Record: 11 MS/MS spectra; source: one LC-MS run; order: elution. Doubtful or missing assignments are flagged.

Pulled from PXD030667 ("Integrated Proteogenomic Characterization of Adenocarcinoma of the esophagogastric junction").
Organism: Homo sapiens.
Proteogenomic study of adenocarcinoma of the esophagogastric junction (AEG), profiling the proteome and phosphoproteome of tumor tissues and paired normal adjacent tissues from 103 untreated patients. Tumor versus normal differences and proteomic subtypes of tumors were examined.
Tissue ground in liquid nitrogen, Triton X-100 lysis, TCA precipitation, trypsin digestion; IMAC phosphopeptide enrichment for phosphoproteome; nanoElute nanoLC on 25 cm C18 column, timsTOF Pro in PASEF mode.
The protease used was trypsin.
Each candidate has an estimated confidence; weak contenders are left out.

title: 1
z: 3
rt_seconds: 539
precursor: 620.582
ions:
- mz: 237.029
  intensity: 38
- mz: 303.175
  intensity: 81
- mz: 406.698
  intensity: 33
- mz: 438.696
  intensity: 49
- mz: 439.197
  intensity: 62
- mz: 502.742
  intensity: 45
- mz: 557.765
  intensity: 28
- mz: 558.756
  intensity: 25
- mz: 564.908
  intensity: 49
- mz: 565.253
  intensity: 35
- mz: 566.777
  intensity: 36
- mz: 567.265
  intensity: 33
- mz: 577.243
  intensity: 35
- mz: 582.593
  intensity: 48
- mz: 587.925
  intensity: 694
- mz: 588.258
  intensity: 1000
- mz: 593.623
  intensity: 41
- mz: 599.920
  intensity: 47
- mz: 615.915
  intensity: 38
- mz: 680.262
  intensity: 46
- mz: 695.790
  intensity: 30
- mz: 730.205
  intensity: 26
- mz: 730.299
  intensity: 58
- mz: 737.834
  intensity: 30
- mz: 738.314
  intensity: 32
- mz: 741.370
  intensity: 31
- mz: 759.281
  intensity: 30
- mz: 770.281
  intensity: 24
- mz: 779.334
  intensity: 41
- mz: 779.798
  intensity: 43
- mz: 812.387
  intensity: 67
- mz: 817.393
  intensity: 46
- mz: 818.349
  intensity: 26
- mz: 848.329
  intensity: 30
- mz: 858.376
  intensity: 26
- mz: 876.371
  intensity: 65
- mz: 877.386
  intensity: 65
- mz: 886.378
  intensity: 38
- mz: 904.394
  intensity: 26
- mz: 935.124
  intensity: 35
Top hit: S[Phospho]C[Carbamidomethyl]REDQKPVM[Oxidation]DDQR
Confidence in the match: 90%
Could also be: -
Calculated monoisotopic mass: 1858.7339 Da
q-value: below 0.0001
From protein: HLA class II histocompatibility antigen gamma chain (CD74, P04233)
Matched peaks:
p-H3PO4^3+ isotope	588.258
p-H3PO4^3+	587.925
y2	303.175
y7-CH4SO	812.387
y7	876.371
b12-H3PO4^2+	730.299
y7^2+	438.696
y5	680.262
y8^2+	502.742
y6	779.334
b7-H3PO4	886.378
y9^2+	566.777
y7-CH4SO^2+	406.698
y9-H2O^2+	557.765
y7-H2O	858.376
b12-H2O^2+	770.281

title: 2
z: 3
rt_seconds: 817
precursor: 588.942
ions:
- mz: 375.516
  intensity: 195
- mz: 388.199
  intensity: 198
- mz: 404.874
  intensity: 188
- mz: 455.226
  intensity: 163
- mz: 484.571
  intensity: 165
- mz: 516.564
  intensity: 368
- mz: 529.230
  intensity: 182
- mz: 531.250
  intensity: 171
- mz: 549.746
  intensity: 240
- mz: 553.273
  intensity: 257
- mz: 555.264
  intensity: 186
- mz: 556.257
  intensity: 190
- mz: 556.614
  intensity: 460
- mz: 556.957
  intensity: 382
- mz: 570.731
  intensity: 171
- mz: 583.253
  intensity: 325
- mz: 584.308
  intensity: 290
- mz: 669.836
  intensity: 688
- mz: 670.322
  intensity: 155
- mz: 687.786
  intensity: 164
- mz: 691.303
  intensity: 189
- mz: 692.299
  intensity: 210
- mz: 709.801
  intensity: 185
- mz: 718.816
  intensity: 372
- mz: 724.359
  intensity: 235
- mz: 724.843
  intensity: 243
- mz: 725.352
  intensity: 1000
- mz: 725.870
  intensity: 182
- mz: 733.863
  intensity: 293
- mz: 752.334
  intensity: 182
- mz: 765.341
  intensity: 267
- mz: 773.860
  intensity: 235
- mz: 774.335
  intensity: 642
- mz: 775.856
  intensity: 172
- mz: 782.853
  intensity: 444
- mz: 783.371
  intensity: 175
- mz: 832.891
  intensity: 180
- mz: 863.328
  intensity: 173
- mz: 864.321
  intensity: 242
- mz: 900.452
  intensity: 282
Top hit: TVQGS[Phospho]GHQEHINIHK
Confidence in the match: 60%
Could also be: -
Matched peaks:
y12-H3PO4^2+	669.836
y13-NH3^2+	774.335
y13^2+	782.853
y12^2+	718.816
y13-H3PO4^2+	733.863
y13-H2O^2+	773.860
y14^3+	555.264
b5-H3PO4	455.226

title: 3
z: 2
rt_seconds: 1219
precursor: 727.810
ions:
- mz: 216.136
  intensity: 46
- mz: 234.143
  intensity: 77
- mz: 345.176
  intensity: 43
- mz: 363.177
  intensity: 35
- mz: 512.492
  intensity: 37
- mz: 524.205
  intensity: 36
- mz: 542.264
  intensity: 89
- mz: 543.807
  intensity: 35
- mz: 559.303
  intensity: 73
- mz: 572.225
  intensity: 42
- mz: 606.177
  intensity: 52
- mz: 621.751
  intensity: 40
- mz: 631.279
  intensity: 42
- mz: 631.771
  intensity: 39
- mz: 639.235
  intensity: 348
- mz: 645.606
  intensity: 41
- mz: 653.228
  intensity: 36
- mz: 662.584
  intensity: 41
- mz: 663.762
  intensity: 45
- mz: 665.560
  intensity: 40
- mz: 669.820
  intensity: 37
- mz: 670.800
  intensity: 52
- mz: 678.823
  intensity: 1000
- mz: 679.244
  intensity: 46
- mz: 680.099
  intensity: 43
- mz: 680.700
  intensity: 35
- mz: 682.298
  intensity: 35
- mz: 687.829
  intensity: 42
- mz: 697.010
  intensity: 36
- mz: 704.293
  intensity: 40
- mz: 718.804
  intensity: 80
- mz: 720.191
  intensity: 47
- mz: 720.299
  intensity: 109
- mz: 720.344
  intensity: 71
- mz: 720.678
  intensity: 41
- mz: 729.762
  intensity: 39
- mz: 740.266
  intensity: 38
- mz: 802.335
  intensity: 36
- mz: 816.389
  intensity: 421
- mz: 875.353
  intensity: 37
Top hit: KLS[Phospho]DDPC[Carbamidomethyl]PVESK
Confidence in the match: 90%
Could also be: -
Calculated monoisotopic mass: 1453.6160 Da
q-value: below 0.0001
From protein: Mediator of RNA polymerase II transcription subunit 14 (MED14, O60244)
Matched peaks:
p-H3PO4^2+	678.823
y7	816.389
b5	639.235
p-H2O^2+	718.804
y2	234.143
y5	559.303
y2-H2O	216.136
y11^2+	663.762
y3-H2O	345.176
b4	524.205

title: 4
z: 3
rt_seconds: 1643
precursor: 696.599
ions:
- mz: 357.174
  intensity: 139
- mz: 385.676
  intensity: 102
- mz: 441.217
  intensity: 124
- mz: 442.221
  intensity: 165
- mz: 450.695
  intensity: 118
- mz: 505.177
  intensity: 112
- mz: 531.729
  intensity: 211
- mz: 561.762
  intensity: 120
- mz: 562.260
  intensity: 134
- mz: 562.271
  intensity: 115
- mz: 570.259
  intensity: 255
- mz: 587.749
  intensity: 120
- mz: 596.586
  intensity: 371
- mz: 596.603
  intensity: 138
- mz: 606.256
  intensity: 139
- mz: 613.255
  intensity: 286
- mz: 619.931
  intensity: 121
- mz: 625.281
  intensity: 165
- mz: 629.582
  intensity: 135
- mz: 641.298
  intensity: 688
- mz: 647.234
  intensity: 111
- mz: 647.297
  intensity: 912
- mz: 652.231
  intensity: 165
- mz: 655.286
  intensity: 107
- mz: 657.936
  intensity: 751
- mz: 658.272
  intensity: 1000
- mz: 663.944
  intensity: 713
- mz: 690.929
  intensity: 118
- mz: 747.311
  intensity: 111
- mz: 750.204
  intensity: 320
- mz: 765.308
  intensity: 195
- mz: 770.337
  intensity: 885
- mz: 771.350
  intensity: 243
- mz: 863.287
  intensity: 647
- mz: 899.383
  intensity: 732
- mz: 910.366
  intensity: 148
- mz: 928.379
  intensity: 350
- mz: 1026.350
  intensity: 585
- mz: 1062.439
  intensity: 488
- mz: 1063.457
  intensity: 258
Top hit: DSS[Phospho]HNELYYEEAEHER
Confidence in the match: 55%
Could also be: DS[Phospho]SHNELYYEEAEHER (45%)
From protein: Vang-like protein 1 (VANGL1, Q8TAA9)
Matched peaks (top candidate):
y6	770.337
y7	899.383
p-H3PO4^3+	663.944
y5	641.298
b7	863.287
b8	1026.350
y8	1062.439
b8-H3PO4	928.379
b6	750.204
y9^2+	613.255
y4	570.259
y8^2+	531.729
b7-H3PO4	765.308
b6-H3PO4	652.231
int NEL	357.174
y3	441.217
p-NH3^3+	690.929
y6^2+	385.676

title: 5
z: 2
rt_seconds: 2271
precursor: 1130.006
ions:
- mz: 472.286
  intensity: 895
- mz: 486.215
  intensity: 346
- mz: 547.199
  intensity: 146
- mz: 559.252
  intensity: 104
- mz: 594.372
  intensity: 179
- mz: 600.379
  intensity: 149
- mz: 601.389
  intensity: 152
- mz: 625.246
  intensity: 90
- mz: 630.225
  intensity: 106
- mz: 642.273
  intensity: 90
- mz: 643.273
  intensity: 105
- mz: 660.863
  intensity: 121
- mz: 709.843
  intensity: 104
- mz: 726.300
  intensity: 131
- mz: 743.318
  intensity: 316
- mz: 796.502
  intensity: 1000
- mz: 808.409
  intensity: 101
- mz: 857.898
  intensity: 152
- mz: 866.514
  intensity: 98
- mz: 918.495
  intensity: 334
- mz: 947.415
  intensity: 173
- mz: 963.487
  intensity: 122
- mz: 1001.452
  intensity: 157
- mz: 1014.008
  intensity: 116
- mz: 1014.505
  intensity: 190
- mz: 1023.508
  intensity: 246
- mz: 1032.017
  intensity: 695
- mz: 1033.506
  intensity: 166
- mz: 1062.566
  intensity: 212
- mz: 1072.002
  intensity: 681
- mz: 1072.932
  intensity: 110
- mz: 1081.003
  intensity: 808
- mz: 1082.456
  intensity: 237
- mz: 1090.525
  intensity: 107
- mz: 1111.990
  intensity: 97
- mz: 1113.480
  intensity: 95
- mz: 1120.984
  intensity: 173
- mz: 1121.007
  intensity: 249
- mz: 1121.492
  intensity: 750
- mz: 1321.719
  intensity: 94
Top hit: EQSSDLT[Phospho]PSGDVS[Phospho]PVKPLSR
Confidence in the match: 80%
Could also be: -
Matched peaks:
y7	796.502
y4	472.286
p-H3PO4^2+	1081.003
p-NH3^2+	1121.492
b7-H3PO4	743.318
y9	1062.566
p-H2O^2+	1120.984
y18^2+	1001.452
y5	600.379
b5	547.199
y8	963.487
y13-H3PO4^2+	660.863
y13^2+	709.843
b6-H2O	642.273

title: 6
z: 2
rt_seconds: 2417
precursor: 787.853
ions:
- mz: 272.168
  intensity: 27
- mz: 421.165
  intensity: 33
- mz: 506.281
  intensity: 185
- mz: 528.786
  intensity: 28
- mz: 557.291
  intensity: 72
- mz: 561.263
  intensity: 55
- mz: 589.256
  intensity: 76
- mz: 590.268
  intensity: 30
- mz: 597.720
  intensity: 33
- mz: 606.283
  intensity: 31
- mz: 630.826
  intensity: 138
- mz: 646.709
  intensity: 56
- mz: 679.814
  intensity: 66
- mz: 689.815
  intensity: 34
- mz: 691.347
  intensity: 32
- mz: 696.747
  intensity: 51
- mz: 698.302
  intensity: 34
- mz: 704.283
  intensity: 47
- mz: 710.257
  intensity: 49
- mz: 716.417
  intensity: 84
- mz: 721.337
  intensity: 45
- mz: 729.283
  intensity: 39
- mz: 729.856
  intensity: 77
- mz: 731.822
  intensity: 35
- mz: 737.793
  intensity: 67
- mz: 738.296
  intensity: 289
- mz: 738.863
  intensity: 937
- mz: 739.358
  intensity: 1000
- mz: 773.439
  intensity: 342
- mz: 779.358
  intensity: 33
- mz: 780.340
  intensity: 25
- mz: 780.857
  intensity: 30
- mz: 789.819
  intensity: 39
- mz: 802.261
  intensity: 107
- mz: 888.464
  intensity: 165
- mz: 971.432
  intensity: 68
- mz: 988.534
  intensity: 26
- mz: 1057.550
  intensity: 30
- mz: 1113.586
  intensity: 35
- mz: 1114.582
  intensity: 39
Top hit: SEFGS[Phospho]VDGPLPHPR
Confidence in the match: 99%
Could also be: -
Calculated monoisotopic mass: 1573.6926 Da
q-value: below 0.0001
From protein: Transport and Golgi organization protein 1 homolog (MIA3, Q5JRA6)
Matched peaks:
p-H3PO4^2+ isotope	739.358
p-H3PO4^2+	738.863
y7	773.439
y4	506.281
y8	888.464
y12-H3PO4^2+	630.826
b7	802.261
y6	716.417
b6-H3PO4	589.256
y11-H3PO4^2+	557.291
b10-H3PO4	971.432
y12^2+	679.814
b7-H3PO4	704.283
y11-H3PO4 isotope	1114.582
y11-H3PO4	1113.586
b4	421.165
y11^2+	606.283
y10-H3PO4^2+	528.786
y2	272.168

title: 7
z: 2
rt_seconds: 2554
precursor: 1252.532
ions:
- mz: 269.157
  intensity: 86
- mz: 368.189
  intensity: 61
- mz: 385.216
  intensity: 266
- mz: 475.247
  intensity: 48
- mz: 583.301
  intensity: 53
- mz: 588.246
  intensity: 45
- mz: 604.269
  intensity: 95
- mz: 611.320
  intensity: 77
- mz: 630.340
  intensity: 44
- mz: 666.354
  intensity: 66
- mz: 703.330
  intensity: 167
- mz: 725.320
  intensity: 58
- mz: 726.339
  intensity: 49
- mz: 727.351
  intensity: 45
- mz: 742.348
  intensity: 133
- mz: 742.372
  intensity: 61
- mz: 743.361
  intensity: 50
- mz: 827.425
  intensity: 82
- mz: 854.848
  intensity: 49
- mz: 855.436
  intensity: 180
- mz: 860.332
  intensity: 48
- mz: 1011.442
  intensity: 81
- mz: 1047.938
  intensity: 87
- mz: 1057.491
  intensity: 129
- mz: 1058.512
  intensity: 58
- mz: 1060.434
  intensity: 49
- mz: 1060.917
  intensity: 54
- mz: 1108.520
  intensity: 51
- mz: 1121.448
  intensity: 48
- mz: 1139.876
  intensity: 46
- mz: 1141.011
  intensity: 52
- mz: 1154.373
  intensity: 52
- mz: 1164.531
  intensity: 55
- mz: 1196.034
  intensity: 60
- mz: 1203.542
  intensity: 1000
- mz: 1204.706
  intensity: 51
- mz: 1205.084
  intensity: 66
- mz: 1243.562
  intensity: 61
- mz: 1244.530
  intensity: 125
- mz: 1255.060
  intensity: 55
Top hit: KANAPEMLSDGEYIS[Phospho]DVEEGNR
Confidence in the match: 80%
Could also be: KANAPEMLSDGEY[Phospho]ISDVEEGNR (10%)
From protein: Isoform 2 of Ankyrin-3 (ANK3, Q12955-4)
Matched peaks (top candidate):
p-H3PO4^2+	1203.542
b4	385.216
b8	855.436
y6	703.330
b7	742.348
b10	1057.491
y5	604.269
y18-H3PO4^2+	1011.442
b6	611.320
b12	1243.562
b4-NH3	368.189
b7-NH3	725.320
y18^2+	1060.434

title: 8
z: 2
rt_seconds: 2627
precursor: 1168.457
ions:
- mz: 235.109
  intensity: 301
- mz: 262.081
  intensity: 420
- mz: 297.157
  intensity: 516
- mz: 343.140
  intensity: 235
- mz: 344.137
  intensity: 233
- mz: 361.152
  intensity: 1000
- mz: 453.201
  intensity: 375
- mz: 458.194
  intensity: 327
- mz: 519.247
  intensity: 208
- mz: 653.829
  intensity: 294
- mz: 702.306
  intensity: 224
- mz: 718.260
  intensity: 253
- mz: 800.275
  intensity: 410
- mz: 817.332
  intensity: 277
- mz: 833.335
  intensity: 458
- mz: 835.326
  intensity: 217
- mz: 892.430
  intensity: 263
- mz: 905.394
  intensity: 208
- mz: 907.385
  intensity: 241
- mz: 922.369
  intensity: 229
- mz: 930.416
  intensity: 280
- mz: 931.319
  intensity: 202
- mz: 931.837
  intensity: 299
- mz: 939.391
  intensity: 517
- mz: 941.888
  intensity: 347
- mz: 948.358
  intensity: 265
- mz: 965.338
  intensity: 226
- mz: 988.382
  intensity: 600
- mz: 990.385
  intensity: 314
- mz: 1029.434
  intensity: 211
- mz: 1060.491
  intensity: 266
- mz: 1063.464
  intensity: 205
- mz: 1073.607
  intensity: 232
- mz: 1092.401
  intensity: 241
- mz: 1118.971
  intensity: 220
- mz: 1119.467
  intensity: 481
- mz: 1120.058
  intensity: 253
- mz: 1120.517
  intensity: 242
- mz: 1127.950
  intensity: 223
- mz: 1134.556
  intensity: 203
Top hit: M[Oxidation]NVPETM[Oxidation]NEVLDMS[Phospho]DDEVR
Confidence in the match: 90%
Could also be: -
Calculated monoisotopic mass: 2334.9055 Da
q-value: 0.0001
From protein: Ankyrin-3 (ANK3, Q12955)
Matched peaks:
b3	361.152
y16^2+	988.382
y16-H3PO4^2+	939.391
p-H3PO4^2+	1119.467
y7-H3PO4	833.335
b2	262.081
y6	800.275
y8-H3PO4	948.358
b3-H2O	343.140
y6-H3PO4	702.306
b7	835.326
y7	931.319

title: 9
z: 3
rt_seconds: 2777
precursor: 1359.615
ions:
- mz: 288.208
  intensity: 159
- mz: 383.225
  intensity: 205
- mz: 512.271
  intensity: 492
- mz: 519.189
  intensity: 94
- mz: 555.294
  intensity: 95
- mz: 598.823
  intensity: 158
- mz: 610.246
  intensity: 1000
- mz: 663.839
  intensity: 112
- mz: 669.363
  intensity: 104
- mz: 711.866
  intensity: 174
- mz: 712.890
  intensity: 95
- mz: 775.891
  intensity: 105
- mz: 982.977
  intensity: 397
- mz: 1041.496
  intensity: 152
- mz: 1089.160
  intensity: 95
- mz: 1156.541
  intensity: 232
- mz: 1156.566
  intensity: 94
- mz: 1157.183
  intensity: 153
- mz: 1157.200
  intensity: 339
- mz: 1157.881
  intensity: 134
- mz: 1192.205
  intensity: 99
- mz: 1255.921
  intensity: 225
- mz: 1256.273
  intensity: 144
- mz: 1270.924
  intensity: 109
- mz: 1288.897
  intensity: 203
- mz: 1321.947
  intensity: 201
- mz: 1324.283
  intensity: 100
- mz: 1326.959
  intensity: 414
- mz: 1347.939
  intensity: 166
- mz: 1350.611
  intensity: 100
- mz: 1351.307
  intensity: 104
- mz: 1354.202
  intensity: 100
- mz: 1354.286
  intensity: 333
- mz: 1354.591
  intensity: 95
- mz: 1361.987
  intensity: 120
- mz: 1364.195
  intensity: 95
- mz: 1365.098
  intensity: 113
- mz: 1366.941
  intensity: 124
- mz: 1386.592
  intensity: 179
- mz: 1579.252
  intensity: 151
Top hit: T[Phospho]LSVEPSQQLDTASTEETDPETSQPEPNRPSELDLR
Confidence in the match: 30%
Could also be: TLS[Phospho]VEPSQQLDTASTEETDPETSQPEPNRPSELDLR (20%)
Matched peaks (top candidate):
b5	610.246
b5-H3PO4	512.271
p-H3PO4^3+	1326.959
y17^2+	982.977
b4-H3PO4	383.225
y12^2+	711.866
y2	288.208
y10^2+	598.823
y13^2+	775.891

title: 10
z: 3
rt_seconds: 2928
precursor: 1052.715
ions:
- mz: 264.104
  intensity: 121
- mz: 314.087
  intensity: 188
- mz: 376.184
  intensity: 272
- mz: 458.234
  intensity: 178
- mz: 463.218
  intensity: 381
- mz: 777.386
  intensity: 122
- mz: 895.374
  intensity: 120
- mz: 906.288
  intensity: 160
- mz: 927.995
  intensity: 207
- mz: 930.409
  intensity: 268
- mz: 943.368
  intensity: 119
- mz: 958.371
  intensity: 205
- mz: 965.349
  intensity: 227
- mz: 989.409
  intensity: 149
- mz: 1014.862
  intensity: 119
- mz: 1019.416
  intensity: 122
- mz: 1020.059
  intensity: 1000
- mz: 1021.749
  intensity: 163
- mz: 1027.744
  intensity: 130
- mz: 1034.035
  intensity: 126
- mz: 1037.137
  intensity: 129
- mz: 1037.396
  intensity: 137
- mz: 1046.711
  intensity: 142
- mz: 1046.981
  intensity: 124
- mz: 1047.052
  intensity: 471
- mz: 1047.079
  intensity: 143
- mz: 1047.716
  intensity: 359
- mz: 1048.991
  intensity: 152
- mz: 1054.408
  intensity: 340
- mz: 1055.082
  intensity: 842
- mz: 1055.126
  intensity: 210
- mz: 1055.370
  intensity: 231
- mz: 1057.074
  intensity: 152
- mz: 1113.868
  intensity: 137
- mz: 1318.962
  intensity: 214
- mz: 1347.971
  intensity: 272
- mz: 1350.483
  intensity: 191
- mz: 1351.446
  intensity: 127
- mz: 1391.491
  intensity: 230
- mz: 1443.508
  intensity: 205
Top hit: DFLSGPDYDHVTGS[Phospho]DS[Phospho]EDEDEEVGEPR
Confidence in the match: 25%
Could also be: DFLSGPDYDHVT[Phospho]GSDS[Phospho]EDEDEEVGEPR (15%); DFLSGPDYDHVT[Phospho]GS[Phospho]DSEDEDEEVGEPR (10%)
Matched peaks (top candidate):
p-H3PO4^3+	1020.059
p-NH3^3+	1047.052
b4	463.218
b3	376.184
y8	930.409
y25^3+	965.349
y22^2+	1318.962
y4	458.234
p-H2O^3+	1046.711
b19^2+	1113.868
b8	895.374

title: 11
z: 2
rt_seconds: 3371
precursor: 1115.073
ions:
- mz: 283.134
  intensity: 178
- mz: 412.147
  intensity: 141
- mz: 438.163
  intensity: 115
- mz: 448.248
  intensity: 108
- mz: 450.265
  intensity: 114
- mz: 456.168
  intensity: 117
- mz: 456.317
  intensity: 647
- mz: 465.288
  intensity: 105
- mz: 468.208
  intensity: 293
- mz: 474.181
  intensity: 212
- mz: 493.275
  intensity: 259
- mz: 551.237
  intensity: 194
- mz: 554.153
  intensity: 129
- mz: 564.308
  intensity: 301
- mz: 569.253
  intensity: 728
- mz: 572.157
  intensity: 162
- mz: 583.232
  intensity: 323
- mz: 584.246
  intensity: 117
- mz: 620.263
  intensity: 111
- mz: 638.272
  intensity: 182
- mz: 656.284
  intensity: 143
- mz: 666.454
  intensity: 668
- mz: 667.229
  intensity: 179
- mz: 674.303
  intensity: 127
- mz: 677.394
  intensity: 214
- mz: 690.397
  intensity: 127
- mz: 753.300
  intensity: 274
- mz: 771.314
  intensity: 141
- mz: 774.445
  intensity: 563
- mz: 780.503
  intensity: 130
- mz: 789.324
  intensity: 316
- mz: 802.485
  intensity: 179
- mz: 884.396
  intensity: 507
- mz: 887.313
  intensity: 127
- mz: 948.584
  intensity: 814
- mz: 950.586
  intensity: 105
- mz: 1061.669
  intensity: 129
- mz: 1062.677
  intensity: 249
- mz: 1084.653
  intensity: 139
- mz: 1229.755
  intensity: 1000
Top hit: TS[Phospho]STDLSDIPALPANPIPVIK
Confidence in the match: 35%
Could also be: TSS[Phospho]TDLSDIPALPANPIPVIK (35%); T[Phospho]SSTDLSDIPALPANPIPVIK (10%); TSST[Phospho]DLSDIPALPANPIPVIK (10%)
From protein: Poly(A) polymerase alpha (PAPOLA, P51003)
Matched peaks (top candidate):
y12	1229.755
y9	948.584
y6	666.454
y4	456.317
b8-H3PO4	789.324
int PANPI	493.275
b5-H3PO4	474.181
b6-H2O	667.229
b5	572.157
y7	780.503
b5-H2O	554.153
y10	1061.669
b7-H3PO4	674.303